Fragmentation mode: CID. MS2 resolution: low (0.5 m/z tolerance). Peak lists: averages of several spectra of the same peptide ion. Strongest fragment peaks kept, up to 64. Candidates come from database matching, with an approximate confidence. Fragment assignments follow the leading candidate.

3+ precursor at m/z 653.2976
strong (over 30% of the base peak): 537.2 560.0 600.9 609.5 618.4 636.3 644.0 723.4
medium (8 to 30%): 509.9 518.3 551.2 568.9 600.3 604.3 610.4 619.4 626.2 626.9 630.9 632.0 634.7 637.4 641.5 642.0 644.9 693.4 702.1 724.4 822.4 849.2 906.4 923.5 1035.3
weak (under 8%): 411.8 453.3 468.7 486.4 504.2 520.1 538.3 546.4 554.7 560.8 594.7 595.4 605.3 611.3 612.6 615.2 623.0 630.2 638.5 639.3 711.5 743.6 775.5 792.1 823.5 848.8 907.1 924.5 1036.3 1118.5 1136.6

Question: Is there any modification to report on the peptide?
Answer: Yes, the peptide carries oxidation on M2 and oxidation on M14.

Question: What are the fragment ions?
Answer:
537.2  y4
636.3  y5
723.4  y6
822.4  y7
411.8  y7^2
923.5  y8
743.6  y12^2
792.1  y13^2
849.2  y14^2
468.7  b7^2
1035.3  b8
518.3  b8^2
1136.6  b9
568.9  b9^2
618.4  b10^2
711.5  b12^2
1118.5  b9-H2O
560.0  b9-H2O^2
609.5  b10-H2O^2 or y15-H2O^3
906.4  b15^2 or y8-NH3
538.3  y4 13C
637.4  y5 13C
724.4  y6 13C
823.5  y7 13C
924.5  y8 13C
1036.3  b8 13C

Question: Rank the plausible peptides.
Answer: NM(ox)NPHYYVTVSVNM(ox)EK
Posterior probability: 0.99

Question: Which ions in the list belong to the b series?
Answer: b7, b8, b9, b10 and b12.

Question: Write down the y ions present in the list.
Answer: y4, y5, y6, y7, y8, y12, y13 and y14.

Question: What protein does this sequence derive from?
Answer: Dihydrolipoyllysine-residue acetyltransferase component of pyruvate dehydrogenase complex, mitochondrial (lat1, O59816), residues 276 to 291.